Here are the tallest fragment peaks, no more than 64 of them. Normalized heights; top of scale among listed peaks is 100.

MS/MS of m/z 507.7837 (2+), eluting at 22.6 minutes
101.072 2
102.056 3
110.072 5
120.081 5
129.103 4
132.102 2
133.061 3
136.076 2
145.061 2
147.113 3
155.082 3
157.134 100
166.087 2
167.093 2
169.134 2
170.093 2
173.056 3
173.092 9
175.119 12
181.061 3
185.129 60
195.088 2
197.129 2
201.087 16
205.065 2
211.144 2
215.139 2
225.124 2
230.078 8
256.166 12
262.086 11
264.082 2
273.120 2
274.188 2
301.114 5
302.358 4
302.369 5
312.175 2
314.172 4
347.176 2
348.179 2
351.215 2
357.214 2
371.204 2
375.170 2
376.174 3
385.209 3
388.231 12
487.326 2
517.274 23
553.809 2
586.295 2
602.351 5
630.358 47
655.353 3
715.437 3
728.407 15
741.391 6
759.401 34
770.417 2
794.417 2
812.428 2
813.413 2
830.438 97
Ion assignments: 157.134 is a2, 830.438 is y7, 185.129 is b2, 630.358 is y5, 759.401 is y6, 517.274 is y4, 201.087 is internal AE, 175.119 is y1, 388.231 is y3, 256.166 is b3, 173.092 is internal AE-CO, 314.172 is internal LAE, 385.209 is b4, 102.056 is immonium E, 371.204 is y3-NH3, 274.188 is y2, 812.428 is y7-H2O, 357.214 is a4, 813.413 is y7-NH3
Call: ALAELENVR (very high, 99%)
Formula: C43H75N13O15
Theoretical neutral mass: 1013.5506 Da
Explained intensity: 75%
From protein: Protein GrpE (grpE, O32481)
Protein's organism: Legionella pneumophila
Stretches of unproven order: A1-L2

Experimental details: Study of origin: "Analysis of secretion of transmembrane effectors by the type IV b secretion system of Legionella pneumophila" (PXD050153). The sample was obtained from Legionella pneumophila. Protein digestion was performed with trypsin. How were the spectra acquired? On Q Exactive, using HCD.